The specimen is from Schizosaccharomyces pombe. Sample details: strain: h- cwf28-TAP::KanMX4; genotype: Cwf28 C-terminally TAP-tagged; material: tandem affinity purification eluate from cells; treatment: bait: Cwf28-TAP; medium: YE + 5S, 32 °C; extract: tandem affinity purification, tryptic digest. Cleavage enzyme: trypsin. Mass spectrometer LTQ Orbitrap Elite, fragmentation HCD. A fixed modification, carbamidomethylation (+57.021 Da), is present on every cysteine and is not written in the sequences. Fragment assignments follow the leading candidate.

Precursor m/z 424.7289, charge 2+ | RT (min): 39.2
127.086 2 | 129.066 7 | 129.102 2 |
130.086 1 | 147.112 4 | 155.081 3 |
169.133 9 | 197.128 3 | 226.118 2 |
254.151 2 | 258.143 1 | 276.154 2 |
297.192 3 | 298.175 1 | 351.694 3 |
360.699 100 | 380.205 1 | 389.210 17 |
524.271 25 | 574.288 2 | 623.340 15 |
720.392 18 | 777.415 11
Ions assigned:
147.112 → y1+ +K
276.154 → y2+ +E
524.271 → y4+ +TF
623.340 → y5+ +V
720.392 → y6+ +P
360.699 → y6++
777.415 → y7+ +G
389.210 → y7++
129.066 → b2+ +AG
226.118 → b3+ +P
129.102 → y1-H2O+
130.086 → y1-NH3+
258.143 → y2-H2O+
351.694 → y6-H2O++
380.205 → y7-H2O++
127.086 → GP-CO internal
155.081 → GP internal
169.133 → PV-CO internal
197.128 → PV internal
254.151 → GPV internal
298.175 → PVT internal
574.288 → PVTFE internal
Proposed peptides:
- AGPVTFEK	high
Modifications: none
Molecular formula: C39H61N9O12
Monoisotopic mass: 847.4440 Da
Explained intensity: 99%
Backbone bonds with an ion: 6 of 7
From protein: Pre-mRNA-processing protein 45 (prp45, Q09882)
Residues: 530-537
Protein's organism: Schizosaccharomyces pombe
Order not fixed by the main ion series: T5-F6